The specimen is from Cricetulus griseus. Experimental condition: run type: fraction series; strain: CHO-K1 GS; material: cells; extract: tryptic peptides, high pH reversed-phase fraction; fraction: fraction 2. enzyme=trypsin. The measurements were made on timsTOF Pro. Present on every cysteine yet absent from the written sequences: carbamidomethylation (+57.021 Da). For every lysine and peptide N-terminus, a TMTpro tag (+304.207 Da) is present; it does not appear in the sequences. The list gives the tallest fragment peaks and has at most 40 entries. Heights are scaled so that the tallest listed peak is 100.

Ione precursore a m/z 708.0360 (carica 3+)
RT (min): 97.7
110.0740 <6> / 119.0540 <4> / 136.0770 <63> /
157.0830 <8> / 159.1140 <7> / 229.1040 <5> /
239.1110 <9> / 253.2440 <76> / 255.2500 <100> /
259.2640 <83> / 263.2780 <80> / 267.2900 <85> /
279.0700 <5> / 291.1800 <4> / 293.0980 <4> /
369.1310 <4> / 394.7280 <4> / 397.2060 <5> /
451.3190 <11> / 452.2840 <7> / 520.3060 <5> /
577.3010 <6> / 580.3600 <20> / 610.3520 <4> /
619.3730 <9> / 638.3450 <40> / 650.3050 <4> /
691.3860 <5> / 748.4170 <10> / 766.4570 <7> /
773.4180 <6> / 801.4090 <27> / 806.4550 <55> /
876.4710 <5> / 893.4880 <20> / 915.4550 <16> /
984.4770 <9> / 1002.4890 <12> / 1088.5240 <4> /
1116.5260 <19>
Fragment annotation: y1 +K (451.3190), y2 +E (580.3600), y4 +PE (806.4550), y5 +S (893.4880), b1 +F (452.2840), b3 +GE (638.3450), b4 +Y (801.4090), b5 +N (915.4550), b6 +S (1002.4890), b7 +N (1116.5260), y4-H2O 2+ (394.7280), b6-H2O (984.4770), a3 (610.3520), a4 (773.4180), a7 (1088.5240), immonium Y (136.0770)
Top candidate: FGEYNSNISPEEK (near certain, 99%)
Mass error: -0.6 ppm
Share of listed intensity explained: 37%
Organism: Cricetulus griseus
Observed mass: 2121.086 Da
Apparently also in the isolation window: SQVEQQQLISVEK, 3+, precursor 708.74. Ions: b2 (520.3060), b3 (619.3730), b4 (748.4170), y4 (766.4570), b5 (876.4710)